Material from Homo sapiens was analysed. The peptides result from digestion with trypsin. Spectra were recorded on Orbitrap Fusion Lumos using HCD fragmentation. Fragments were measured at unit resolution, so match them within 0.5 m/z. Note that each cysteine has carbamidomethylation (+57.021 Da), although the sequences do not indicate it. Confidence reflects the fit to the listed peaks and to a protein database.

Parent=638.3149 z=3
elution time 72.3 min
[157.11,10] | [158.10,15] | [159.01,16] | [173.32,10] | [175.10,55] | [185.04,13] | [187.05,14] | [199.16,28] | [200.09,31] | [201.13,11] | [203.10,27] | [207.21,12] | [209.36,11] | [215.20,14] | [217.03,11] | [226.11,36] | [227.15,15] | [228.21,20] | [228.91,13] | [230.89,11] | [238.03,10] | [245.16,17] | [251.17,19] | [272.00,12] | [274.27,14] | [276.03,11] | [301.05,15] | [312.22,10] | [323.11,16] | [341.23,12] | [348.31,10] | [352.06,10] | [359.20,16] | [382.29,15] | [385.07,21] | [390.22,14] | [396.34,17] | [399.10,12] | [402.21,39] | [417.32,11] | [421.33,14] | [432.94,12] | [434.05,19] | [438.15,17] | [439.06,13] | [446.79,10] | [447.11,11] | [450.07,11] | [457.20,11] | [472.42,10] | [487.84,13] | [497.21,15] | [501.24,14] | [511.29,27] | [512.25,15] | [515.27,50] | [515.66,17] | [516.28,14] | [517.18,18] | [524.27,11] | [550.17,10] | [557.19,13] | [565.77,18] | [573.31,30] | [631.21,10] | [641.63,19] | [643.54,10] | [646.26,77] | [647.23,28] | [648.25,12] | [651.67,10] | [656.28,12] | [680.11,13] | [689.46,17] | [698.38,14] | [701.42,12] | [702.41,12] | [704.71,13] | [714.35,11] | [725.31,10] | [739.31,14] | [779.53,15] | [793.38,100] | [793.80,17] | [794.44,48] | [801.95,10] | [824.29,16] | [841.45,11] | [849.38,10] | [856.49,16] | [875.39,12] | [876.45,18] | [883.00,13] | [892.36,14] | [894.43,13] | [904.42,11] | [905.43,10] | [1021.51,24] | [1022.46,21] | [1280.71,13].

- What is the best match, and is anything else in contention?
  TPDKMGFDEVFMINLR
Conf.: firm
Alternative assignments: none

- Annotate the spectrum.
  y1 = 175.10; y3 = 402.21; y4 = 515.27; y5 = 646.26; y6 = 793.38; y8 = 1021.51; b2 = 199.16; b5 = 573.31; b8 = 892.36; y1-H2O = 157.11; y1-NH3 = 158.10; b8^2 or y7^2 = 446.79; y8^2 or b9^2 = 511.29; y5 iso1 = 647.23